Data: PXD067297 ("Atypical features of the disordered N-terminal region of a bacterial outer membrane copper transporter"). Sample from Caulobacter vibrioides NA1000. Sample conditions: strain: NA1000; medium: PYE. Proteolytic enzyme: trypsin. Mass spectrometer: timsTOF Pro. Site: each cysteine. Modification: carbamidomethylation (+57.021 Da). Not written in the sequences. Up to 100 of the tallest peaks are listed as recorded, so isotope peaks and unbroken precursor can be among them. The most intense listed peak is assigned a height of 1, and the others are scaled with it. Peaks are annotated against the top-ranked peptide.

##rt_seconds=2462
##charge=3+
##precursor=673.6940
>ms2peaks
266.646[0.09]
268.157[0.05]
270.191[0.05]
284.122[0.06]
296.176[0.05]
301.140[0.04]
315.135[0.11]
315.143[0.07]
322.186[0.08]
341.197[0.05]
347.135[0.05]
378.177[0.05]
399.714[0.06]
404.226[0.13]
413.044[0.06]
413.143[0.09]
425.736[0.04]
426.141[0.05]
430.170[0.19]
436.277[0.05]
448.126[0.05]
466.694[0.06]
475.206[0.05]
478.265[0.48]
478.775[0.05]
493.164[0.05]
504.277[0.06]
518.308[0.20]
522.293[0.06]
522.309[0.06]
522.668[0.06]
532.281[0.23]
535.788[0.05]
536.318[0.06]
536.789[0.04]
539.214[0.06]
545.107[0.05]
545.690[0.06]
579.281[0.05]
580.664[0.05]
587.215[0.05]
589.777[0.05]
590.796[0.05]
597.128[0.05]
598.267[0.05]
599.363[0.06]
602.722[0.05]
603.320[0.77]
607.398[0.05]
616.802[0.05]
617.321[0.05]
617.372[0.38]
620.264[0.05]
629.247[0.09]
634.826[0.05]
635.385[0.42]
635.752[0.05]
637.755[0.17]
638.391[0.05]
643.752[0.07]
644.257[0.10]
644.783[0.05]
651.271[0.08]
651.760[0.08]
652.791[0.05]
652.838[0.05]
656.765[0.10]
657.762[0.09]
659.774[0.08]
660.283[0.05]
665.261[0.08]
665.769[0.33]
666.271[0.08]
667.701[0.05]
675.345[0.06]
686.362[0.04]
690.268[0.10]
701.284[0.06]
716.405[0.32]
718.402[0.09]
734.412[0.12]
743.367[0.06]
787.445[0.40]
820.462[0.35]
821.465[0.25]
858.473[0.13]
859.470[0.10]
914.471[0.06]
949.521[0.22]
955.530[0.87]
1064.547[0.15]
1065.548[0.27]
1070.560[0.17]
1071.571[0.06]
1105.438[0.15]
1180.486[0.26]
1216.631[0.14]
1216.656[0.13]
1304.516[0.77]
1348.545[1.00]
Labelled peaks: 404.226 y3, 532.281 y4, 266.646 y4++, 603.320 y5, 716.405 y6, 787.445 y7, 858.473 y8, 955.530 y9, 478.265 y9++, 1070.560 y10, 535.788 y10++, 322.186 b3, 536.318 b5, 635.385 b6, 949.521 b8, 1064.547 b9, 590.796 y11-H2O++, 518.308 b5-H2O, 617.372 b6-H2O, 914.471 b17-NH3++, 667.701 precursor-H2O+++, 284.122 int. DPA, 315.143 int. WQ, 430.170 int. WQD, 859.470 y8 iso1, 1071.571 y10 iso1
Peptide call: LHAITVWQDPAALAQQTR
Estimated confidence: 99%
Modified residues: none
Formula: C90H143N27O26
Theoretical neutral mass: 2018.0698 Da
Backbone bonds with an ion: 11 of 17
Organism: Caulobacter vibrioides
Measured neutral mass: 2018.060 Da
Order not shown by the fragments: L1-A3, I4-T5, W7-Q8, Q16-R18